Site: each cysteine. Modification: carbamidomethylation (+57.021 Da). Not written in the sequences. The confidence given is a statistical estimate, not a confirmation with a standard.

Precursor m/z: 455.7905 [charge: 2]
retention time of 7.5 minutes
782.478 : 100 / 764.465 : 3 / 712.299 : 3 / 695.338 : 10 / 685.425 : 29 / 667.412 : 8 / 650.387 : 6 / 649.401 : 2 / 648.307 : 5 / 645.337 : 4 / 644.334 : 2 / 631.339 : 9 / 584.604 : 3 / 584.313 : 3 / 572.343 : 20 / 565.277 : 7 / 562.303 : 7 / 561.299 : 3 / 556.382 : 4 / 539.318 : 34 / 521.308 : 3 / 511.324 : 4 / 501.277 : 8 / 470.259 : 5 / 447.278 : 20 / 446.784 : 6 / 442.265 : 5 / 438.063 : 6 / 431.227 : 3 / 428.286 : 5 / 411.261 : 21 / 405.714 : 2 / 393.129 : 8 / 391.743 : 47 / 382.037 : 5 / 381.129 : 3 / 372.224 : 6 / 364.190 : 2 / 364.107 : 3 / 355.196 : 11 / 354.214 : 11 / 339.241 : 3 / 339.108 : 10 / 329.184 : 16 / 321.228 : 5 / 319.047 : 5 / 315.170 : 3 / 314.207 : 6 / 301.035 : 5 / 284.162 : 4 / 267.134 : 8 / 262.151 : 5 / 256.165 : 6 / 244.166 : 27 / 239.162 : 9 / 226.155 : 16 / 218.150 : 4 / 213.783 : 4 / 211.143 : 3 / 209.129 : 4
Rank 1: KPLK[Lactyl]QPK - strong, 90%
Elemental formula: C42H75N11O11 | Precursor error: +1.9 ppm | Share of listed intensity explained: 70% | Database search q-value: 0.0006 | Protein match: Translation machinery-associated protein 7 (TMA7, Q9Y2S6) | Protein positions: 10-16 | Order not shown by the fragments: none
Marked peaks:
782.478,y6
391.743,y6++
539.318,int(PLK[Lactyl]Q)
685.425,y5
244.166,y2
411.261,int(PLK[Lactyl])
447.278,precursor-NH3++
572.343,y4
329.184,int(K[Lactyl]Q)
226.155,b2
354.214,y3-H2O
355.196,y3-NH3
667.412,b5
314.207,int(LK[Lactyl])
372.224,y3
650.387,b5-NH3
446.784,precursor-H2O++
442.265,int(LK[Lactyl]Q)
321.228,b3-H2O
209.129,b2-NH3
211.143,int(PL)
764.465,b6
339.241,b3
649.401,b5-H2O

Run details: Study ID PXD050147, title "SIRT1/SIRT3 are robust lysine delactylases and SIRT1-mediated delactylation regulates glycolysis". The sample derives from Homo sapiens. Conditions of this sample: strain: HepG2; material: cells; health: hepatoblastoma; genotype: SIRT1 knockout; extract: lysine lactylation peptide enrichment (pan anti-Kla). Digested with trypsin. Instrument and fragmentation method: Q Exactive HF, HCD.